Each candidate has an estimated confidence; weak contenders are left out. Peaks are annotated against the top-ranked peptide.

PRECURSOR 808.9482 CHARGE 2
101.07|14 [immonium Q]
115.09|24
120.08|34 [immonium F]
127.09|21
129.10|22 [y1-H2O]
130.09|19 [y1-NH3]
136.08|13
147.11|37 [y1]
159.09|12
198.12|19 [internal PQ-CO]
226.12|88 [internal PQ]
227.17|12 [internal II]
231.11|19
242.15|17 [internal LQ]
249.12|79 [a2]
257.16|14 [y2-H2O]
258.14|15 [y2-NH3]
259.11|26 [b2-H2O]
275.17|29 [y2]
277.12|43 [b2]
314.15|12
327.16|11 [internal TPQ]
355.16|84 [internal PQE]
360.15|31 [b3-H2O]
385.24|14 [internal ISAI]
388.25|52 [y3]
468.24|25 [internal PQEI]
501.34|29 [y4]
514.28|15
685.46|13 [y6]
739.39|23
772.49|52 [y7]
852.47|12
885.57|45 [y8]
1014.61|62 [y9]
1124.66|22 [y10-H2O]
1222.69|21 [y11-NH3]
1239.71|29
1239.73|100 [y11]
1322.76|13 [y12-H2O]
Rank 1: EFTPQEISAIILQK
Match confidence: firm
Modifications: none
Molecular formula: C74H121N17O23
Calculated mass: 1615.8821 Da
Precursor mass error: -0.2 ppm
Bonds covered: 10 of 13
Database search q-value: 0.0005
Residues the ladder does not order: E1-F2, P4-Q5, A9-I10

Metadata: The peptides come from proteins digested with trypsin. Measured on Q Exactive. Fragments with a clear isotope pattern were recalculated as singly charged ions.